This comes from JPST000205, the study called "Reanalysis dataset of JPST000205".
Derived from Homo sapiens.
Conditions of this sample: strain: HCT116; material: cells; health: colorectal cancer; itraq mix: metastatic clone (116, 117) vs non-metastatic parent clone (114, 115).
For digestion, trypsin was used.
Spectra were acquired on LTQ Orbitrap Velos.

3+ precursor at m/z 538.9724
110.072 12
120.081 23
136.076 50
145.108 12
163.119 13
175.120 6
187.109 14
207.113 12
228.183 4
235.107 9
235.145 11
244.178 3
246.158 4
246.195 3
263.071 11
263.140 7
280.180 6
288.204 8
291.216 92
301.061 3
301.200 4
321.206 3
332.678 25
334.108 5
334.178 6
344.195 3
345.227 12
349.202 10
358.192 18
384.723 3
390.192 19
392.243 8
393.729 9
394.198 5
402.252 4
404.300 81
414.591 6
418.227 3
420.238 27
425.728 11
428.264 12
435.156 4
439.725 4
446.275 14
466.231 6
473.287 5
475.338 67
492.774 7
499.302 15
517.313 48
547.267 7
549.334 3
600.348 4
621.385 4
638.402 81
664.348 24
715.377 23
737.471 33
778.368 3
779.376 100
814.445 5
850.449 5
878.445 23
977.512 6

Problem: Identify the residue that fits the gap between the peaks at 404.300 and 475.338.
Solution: A difference of 71.038 is observed; it matches alanine (A), residue mass 71.037.

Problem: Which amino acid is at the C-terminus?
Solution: Residue: lysine (K).

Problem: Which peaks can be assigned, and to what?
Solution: y1 +K[iTRAQ4plex] (291.216) | y2 +L (404.300) | y3 +A (475.338) | y4 +Y (638.402) | y5 +V (737.471) | b1 +[iTRAQ4plex]-T (246.158) | b2 +V (345.227) | b3 +T (446.275) | b4 +A (517.313) | b5 +M[Oxidation] (664.348) | b6 +D (779.376) | b7 +V (878.445) | b8 +V (977.512) | b3-H2O (428.264) | b4-H2O (499.302) | b5-CH4SO (600.348) | b6-CH4SO (715.377) | b7-CH4SO (814.445) | a7 (850.449) | int YA-CO (207.113) | int YA (235.107) | int VY-CO (235.145) | int M[Oxidation]D (263.071) | int VY (263.140) | int AM[Oxidation]D (334.108) | int VYA (334.178) | int TAM[Oxidation]D (435.156) | immonium Y (136.076) | intact tag (145.108)

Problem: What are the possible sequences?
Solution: [iTRAQ4plex]-TVTAM[Oxidation]DVVYALK[iTRAQ4plex], 99%

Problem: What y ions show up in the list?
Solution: y1, y2, y3, y4 and y5.

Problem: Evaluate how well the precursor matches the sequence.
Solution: +0.7 ppm, based on a calculated m/z of 538.9720.

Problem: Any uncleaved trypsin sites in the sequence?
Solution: No site was missed.